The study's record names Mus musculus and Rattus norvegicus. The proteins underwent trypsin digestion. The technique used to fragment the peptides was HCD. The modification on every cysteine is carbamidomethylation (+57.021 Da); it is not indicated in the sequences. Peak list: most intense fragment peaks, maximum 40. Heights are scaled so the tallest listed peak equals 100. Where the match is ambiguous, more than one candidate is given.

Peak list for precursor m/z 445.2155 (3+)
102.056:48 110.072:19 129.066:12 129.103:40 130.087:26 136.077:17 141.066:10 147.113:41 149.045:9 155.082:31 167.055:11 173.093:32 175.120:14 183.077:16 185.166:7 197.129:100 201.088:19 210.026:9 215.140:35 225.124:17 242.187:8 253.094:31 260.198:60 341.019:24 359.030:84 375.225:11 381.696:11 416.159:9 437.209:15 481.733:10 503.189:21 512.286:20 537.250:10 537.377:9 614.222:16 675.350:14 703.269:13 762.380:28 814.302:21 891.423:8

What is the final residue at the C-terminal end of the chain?
Lysine, written K.

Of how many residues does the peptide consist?
Length: 11 residues.

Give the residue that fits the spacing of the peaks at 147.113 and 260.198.
Subtraction gives 113.085, which matches the residue mass of leucine or isoleucine (L/I) (113.084).

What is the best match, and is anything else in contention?
ELEAESYHDIK
Match confidence: confident, 99%

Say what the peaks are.
- 260.20: y2
- 102.06: a1
- 147.11: y1
- 129.10: y1-18
- 215.14: a2
- 173.09: internal EA-28
- 253.09: internal HD
- 762.38: y6
- 130.09: y1-17
- 503.19: internal SYHD
- 512.29: y4
- 201.09: internal EA
- 110.07: Imm-H
- 225.12: b2-18
- 136.08: Imm-Y
- 183.08: internal EA-18
- 437.21: y7-18^2
- 675.35: y5
- 381.70: y6^2
- 375.23: y3
- 537.25: y9-18^2
- 481.73: y8^2
- 416.16: internal YHD
- 242.19: y2-18
- 891.42: y7

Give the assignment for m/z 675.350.
m/z 675.350 corresponds to y5, i.e. the last 5 residues (YHDIK), charge 1+.